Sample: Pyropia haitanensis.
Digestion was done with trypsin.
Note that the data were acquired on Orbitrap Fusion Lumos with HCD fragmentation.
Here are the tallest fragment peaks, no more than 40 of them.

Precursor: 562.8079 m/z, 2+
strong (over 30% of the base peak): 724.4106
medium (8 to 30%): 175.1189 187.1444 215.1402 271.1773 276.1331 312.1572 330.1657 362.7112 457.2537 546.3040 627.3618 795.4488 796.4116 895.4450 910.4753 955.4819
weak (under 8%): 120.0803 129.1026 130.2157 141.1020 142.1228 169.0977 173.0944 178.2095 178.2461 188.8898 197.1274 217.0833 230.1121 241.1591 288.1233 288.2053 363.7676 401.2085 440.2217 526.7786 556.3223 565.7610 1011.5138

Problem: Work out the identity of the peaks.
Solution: {"175.12": "y1 +R", "457.25": "y4 +PNA", "556.32": "y5 +V", "627.36": "y6 +A", "724.41": "y7 +P", "362.71": "y7 2+", "795.45": "y8 +A", "910.48": "y9 +D", "1011.51": "y10 +T", "215.14": "b2 +LT", "330.17": "b3 +D", "401.21": "b4 +A", "440.22": "y4-NH3", "197.13": "b2-H2O", "312.16": "b3-H2O", "187.14": "a2", "141.10": "internal AP-CO", "169.10": "internal AP", "217.08": "internal TD"}

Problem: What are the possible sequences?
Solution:
  LTDAPAVPNAR | 99%

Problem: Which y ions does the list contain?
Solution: y1, y4, y5, y6, y7, y8, y9 and y10.